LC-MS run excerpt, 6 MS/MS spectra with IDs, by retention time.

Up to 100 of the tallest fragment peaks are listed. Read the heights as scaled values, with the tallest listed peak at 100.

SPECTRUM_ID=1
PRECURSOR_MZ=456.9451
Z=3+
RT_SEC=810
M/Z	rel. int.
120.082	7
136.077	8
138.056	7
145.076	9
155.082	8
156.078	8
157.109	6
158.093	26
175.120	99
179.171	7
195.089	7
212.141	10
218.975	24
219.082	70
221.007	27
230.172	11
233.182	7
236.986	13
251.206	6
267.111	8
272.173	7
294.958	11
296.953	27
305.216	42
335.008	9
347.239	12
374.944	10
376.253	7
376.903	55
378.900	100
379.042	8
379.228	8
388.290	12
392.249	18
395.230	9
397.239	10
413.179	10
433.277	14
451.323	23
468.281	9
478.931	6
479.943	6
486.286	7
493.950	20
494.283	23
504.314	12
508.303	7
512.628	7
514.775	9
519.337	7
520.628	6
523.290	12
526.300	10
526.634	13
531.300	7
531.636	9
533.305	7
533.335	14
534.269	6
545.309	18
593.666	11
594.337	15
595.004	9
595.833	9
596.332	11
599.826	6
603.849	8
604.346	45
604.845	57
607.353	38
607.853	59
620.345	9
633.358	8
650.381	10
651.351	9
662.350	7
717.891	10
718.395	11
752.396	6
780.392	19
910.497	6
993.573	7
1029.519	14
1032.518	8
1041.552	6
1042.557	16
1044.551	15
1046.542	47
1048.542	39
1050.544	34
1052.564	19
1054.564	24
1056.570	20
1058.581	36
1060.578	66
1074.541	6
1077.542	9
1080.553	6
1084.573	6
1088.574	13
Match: (tmtpro)-AGAEK(tmtpro)ER 0.90
Fragment ions:
157.109: y(1)-H2O
158.093: y(1)-NH3
175.120: y(1)
305.216: tag ion
376.253: b(1)
433.277: b(2)
504.314: b(3)
533.335: b(5)++
633.358: b(4)
993.573: y(6)

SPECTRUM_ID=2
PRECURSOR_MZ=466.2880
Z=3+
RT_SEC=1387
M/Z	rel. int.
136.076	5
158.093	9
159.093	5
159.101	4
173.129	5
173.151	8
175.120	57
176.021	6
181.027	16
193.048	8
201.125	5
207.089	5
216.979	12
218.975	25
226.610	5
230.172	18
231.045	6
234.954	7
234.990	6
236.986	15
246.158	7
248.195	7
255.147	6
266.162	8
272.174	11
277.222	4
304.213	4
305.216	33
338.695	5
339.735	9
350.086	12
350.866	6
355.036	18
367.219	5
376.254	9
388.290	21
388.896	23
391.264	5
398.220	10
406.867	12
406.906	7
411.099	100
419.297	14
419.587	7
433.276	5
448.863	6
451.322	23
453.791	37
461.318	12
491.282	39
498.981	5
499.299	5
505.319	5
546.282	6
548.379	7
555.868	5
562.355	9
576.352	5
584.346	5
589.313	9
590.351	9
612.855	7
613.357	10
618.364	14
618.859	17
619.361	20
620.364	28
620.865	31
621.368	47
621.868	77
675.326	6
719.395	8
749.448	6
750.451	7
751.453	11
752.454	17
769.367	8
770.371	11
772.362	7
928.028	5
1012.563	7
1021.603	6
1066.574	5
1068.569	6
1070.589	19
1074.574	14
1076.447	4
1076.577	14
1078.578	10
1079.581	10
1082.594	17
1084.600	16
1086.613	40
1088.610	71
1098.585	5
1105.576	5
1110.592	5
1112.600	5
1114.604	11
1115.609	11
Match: (tmtpro)-ADVEK(tmtpro)AR 0.85
Fragment ions:
158.093: y(1)-NH3
175.120: y(1)
246.158: y(2)
305.216: tag ion
339.735: y(3)++
376.254: b(1)
453.791: y(5)++
491.282: b(2)
562.355: a(3)
576.352: b(5)++
590.351: b(3)
719.395: b(4)
1021.603: y(6)

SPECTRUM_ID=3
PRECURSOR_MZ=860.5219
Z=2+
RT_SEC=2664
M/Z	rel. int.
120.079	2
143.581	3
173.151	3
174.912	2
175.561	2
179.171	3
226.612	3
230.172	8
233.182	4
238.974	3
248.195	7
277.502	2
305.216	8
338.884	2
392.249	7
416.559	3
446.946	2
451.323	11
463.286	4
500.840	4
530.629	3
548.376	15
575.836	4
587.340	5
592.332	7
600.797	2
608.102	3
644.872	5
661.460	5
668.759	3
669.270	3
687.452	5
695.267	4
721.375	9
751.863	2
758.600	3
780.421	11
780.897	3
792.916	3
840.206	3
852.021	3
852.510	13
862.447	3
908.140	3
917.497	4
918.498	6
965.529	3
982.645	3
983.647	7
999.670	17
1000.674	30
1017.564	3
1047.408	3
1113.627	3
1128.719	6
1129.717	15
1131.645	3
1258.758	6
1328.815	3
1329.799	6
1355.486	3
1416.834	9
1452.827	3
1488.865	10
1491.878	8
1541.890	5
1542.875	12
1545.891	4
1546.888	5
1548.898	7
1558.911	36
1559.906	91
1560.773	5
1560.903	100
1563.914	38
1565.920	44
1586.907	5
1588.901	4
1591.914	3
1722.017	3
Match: (tmtpro)-SAEEPVVRPK(tmtpro) 0.90
Fragment ions:
305.216: tag ion
392.249: b(1)
451.323: y(1)
463.286: b(2)
548.376: y(2)
592.332: b(3)
687.452: y(3)-NH3
721.375: b(4)
917.497: b(6)
982.645: y(6)-NH3
999.670: y(6)
1128.719: y(7)

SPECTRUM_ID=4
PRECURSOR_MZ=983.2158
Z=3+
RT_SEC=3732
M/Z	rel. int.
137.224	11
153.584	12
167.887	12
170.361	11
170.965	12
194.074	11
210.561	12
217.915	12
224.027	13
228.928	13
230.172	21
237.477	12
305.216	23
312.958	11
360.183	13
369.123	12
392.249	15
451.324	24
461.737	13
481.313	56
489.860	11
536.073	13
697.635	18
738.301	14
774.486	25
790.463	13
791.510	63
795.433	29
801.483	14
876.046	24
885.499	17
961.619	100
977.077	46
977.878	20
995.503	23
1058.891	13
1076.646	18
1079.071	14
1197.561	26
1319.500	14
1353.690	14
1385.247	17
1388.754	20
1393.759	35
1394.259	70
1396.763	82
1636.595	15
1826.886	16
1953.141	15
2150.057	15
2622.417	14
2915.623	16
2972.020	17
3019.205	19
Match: (tmtpro)-SQTSTADSDLK(tmtpro)EDGIPSRK(tmtpro) 0.90
Fragment ions:
305.216: tag ion
392.249: b(1)
451.324: y(1)
481.313: y(6)++
774.486: y(4)-NH3
791.510: y(4)
876.046: y(10)++
961.619: y(6)
977.077: y(12)++
995.503: b(7)
1076.646: y(7)
1079.071: b(15)++
1197.561: b(9)
1953.141: y(12)

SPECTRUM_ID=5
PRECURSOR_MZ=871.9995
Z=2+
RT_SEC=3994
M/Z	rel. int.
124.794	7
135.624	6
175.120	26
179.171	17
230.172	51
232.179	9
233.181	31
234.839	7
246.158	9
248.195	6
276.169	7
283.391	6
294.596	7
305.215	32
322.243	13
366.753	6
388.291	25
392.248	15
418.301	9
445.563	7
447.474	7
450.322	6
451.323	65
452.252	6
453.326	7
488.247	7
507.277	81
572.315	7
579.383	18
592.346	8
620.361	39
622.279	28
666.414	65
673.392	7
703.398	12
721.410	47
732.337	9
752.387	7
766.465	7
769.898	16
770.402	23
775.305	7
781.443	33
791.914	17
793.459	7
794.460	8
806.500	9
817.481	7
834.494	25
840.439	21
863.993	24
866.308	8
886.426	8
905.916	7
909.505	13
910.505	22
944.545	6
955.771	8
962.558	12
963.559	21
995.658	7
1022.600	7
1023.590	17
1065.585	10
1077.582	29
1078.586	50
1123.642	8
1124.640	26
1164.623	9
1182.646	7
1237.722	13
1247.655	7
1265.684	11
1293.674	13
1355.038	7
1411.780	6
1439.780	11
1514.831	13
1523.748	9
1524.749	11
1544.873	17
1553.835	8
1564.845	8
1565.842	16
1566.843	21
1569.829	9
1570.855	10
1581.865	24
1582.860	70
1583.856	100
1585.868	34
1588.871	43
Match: (tmtpro)-SDLTLQDSQK(tmtpro) 0.99
Fragment ions:
305.215: tag ion
392.248: b(1)
451.323: y(1)
507.277: b(2)
579.383: y(2)
620.361: b(3)
666.414: y(3)
703.398: b(4)-H2O
721.410: b(4)
781.443: y(4)
806.500: a(5)
834.494: b(5)
909.505: y(5)
944.545: b(6)-H2O
962.558: b(6)
1077.582: b(7)
1123.642: y(7)
1164.623: b(8)

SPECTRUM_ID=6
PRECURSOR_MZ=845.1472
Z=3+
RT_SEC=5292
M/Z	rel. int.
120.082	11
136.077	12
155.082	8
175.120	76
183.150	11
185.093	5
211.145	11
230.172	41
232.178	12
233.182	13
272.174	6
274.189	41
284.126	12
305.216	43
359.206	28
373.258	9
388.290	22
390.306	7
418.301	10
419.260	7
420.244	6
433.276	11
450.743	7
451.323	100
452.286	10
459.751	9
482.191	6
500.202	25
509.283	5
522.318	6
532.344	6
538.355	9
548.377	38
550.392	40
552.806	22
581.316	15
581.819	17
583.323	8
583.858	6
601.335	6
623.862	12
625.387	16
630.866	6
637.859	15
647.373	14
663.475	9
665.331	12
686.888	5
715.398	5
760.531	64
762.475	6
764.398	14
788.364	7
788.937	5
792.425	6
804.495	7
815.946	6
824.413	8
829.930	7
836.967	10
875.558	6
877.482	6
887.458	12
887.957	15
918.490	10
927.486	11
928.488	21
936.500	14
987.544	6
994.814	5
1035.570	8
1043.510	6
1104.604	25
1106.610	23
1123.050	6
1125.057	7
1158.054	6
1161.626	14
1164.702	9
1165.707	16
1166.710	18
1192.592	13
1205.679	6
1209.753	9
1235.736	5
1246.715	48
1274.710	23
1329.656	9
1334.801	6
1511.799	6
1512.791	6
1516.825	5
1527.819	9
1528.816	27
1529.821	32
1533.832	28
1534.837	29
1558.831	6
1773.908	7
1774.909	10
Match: (tmtpro)-RPVSTGSDGLPGETDPLVK(tmtpro) 0.90
Fragment ions:
284.126: int(PGE)
305.216: tag ion
451.323: y(1)
500.202: int(PGETD)
550.392: y(2)
552.806: b(8)++
581.316: b(9)++
581.819: b(9)++ M+1
637.859: b(10)++
663.475: y(3)
760.531: y(4)
875.558: y(5)
887.458: b(15)++
887.957: b(15)++ M+1
1104.604: b(8)
1161.626: b(9)
1246.715: a(10)
1274.710: b(10)
1773.908: b(15)
1774.909: b(15) M+1

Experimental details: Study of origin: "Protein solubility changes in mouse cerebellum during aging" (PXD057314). Sample: Mus musculus. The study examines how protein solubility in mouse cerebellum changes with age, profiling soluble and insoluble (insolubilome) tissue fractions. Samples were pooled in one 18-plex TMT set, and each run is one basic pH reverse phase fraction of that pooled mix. Sample details: run type: fraction series; material: cerebellum; fraction: 64. The sample was digested using trypsin. The fragmentation method was HCD, and the measurements were made on Orbitrap Exploris 480.